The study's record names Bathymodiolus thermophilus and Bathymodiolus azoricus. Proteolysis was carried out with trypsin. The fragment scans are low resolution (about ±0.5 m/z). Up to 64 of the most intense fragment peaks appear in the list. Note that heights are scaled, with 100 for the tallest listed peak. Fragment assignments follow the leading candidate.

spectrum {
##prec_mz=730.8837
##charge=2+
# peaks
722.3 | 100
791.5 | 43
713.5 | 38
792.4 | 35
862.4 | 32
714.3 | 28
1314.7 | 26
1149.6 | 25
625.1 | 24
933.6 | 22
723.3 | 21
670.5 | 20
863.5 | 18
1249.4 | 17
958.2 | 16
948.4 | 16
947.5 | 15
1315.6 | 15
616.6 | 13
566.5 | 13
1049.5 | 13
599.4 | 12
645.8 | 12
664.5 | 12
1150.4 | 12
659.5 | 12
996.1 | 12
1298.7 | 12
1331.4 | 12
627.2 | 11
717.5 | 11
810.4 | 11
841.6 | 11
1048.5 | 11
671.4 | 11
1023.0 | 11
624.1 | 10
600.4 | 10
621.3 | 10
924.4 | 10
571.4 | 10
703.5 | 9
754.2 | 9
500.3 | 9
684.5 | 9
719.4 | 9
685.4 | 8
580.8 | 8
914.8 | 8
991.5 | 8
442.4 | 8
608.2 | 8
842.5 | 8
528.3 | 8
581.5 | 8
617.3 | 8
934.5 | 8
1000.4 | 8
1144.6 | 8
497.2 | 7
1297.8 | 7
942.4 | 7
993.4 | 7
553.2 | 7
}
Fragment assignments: [(791.5, "y8+"), (862.4, "y9+"), (933.6, "y10+"), (1048.5, "y11+"), (1149.6, "y12+"), (625.1, "y13++"), (528.3, "b5+"), (599.4, "b6+"), (670.5, "b7+"), (841.6, "b9+"), (942.4, "b10+"), (1144.6, "b12+"), (1314.7, "b14+"), (581.5, "b6-H2O+"), (1297.8, "b14-NH3+"), (571.4, "a6+"), (722.3, "p-H2O++"), (671.4, "b7+ 13C"), (863.5, "y9+ 13C"), (934.5, "y10+ 13C"), (1150.4, "y12+ 13C"), (1315.6, "b14+ 13C")]
Suggested sequence: VIVTDAAGNTSDAVK - 0.99
Modifications: none
Explained intensity: 46%